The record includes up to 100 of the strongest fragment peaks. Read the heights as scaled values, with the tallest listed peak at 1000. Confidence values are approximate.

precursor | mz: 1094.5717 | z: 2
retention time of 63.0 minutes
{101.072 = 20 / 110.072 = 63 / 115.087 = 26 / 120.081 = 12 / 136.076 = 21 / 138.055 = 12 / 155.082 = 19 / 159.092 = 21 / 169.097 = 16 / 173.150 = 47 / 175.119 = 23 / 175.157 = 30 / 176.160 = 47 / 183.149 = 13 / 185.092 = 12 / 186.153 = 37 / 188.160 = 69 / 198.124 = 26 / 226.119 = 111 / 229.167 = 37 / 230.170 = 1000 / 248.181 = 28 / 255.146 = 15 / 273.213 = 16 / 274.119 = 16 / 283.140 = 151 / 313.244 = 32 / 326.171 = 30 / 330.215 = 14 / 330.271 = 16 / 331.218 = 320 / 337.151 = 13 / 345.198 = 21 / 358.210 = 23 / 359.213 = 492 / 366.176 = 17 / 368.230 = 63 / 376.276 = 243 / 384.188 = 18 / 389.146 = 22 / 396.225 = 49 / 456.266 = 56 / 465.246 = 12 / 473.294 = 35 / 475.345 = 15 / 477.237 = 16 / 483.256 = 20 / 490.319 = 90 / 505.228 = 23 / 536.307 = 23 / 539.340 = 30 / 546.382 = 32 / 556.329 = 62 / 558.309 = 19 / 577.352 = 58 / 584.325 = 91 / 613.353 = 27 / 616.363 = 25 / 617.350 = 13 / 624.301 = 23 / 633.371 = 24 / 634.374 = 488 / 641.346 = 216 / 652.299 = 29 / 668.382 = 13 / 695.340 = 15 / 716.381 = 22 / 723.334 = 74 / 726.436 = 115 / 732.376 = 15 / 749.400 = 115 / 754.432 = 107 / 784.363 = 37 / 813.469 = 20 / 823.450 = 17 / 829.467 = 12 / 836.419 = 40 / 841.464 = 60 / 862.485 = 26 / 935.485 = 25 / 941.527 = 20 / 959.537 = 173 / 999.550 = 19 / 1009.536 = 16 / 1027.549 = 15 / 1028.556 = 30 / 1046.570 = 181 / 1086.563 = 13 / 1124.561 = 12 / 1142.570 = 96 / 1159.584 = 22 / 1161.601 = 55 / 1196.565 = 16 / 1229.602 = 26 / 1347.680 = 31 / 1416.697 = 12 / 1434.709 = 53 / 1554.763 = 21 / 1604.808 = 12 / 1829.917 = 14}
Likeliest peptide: [+229.1629]-EPQGISWDSPLDGSNK[+229.1629]
Conf.: almost certain, 99%
Molecular formula: C90[13C]8H152N22[15N]2O32; Calculated monoisotopic mass: 2187.1214 Da; Precursor error: +3.4 ppm; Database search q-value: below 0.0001; From protein: Protein kinase C theta type (Prkcq, Q02111); Protein positions: 340-355; Taxon: Mus musculus; Observed mass: 2187.129 Da; Order not shown by the fragments: none
Peak annotations: cleaved tag = 230.170, b1 = 359.213, y4 = 634.374, a1 = 331.218, y1 = 376.276, b4 = 641.346, y8 = 1046.570, y7 = 959.537, PQG internal = 283.140, a5 = 726.436, y5 = 749.400, PQ internal = 226.119, b5 = 754.432, b8 = 1142.570, b3 = 584.325, y2 = 490.319, a3 = 556.329, b6 = 841.464, y3 = 577.352, b2 = 456.266, y9 = 1161.601, y11 = 1434.709, PQGI internal = 396.225, y2-NH3 = 473.294, y10 = 1347.680, PLD internal = 326.171, y8-H2O = 1028.556, a4 = 613.353, y6 = 862.485, b9 = 1229.602, PQ-CO internal = 198.124, y4-H2O = 616.363, SWD internal = 389.146, Imm-W = 159.092, b12 = 1554.763, Imm-Q = 101.072, a6 = 813.469, y7-H2O = 941.527, PQGIS internal = 483.256, a7 = 999.550, b6-H2O = 823.450, SW internal = 274.119, b7-H2O = 1009.536, b7 = 1027.549, y5-NH3 = 732.376, y15 = 1829.917, y4-NH3 = 617.350, y11-H2O = 1416.697, y13 = 1604.808, b8-H2O = 1124.561, SP internal = 185.092

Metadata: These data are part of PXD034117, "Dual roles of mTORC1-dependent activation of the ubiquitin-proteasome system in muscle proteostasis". Sample origin: Mus musculus. Sample details: material: skeletal muscle. Enzymatic digestion was performed using trypsin. Instrument = Q Exactive HF.